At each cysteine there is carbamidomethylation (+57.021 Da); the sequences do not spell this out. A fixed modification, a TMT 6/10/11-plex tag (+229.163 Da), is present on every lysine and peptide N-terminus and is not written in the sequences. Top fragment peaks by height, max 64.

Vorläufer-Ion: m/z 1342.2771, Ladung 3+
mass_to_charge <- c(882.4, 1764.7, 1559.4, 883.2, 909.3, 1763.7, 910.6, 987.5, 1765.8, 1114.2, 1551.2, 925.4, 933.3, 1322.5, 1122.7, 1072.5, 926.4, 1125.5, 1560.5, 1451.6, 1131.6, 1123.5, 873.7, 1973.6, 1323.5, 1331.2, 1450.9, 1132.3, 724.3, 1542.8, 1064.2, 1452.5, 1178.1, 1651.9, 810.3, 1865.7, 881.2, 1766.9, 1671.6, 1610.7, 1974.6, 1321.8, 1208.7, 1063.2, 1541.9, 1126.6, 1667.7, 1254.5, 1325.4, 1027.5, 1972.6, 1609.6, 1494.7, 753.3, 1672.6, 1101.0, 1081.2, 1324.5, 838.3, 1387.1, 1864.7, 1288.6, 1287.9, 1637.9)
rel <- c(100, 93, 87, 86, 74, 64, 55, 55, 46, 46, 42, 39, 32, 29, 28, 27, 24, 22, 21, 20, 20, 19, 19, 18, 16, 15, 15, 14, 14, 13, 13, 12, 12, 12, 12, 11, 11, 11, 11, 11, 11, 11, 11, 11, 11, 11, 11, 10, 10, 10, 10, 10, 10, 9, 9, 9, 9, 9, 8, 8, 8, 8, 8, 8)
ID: EHQEGVPNSDEGYWDSTTPGPEEESISNSSSSK
ID confidence: high
Modified residues: only the fixed ones
Elemental formula: C163[13C]8H256N42[15N]2O68
Source protein: APC membrane recruitment protein 2 (Amer2, Q8CCJ4)
Location: 513-545
Taxon: Mus musculus
Annotation: y5 at 724.3, b4 at 753.3, b5 at 810.3, y6 at 838.3, y15^2+ at 882.4, b6 at 909.3, y7 at 925.4, y7 13C at 926.4, y16^2+ at 933.3, b17^2+ at 1081.2, y9 at 1125.5, y9 13C at 1126.6, b18^2+ at 1131.6, b20^2+ at 1208.7, y10 at 1254.5, y22^2+ at 1287.9, b22^2+ at 1321.8, b10 at 1322.5, b10 13C at 1323.5, b24^2+ at 1450.9, b11 at 1451.6, b11 13C at 1452.5, y13 at 1609.6, y13 13C at 1610.7, b13 at 1671.6, b13 13C at 1672.6, y15 at 1763.7, y16 at 1864.7, y16 13C at 1865.7

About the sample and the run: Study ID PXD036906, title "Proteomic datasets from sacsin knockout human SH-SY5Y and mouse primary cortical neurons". The analysed material came from Mus musculus. The proteins underwent trypsin digestion. Tandem mass spectra were obtained by CID. The fragment scans are low resolution (about ±0.5 m/z).